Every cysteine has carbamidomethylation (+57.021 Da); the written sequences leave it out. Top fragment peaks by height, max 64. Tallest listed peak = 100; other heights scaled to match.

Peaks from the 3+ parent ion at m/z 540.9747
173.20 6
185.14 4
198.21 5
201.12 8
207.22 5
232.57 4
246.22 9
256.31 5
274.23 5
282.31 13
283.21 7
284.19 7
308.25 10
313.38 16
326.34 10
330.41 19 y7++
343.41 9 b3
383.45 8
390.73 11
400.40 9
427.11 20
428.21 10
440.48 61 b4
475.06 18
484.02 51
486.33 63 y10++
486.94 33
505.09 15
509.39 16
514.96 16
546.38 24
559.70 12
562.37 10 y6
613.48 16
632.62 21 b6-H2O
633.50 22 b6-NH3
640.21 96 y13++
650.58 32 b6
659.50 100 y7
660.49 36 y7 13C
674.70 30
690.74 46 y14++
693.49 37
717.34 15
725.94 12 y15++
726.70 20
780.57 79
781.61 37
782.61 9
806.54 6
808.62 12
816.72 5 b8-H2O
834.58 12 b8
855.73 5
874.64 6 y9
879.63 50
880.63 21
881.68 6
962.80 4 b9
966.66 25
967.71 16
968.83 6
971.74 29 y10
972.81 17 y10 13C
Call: K[+42.0106]ATPPIPSKPPGGFGK, 0.65; or [+42.0106]-KATPPIPSKPPGGFGK, 0.20
Localization is not certain.
Source protein: SH3 and PX domain-containing protein 2A (SH3PXD2A, Q5TCZ1)
Location: 944-959

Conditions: Species of origin: Homo sapiens. Recorded for this sample: strain: MDA-MB-231; material: cells; extract: avidin pulldown of biotinylated proteins. Protein cleavage by trypsin. MS instrument: LTQ Orbitrap Velos. MS2 resolution: low (0.5 m/z tolerance).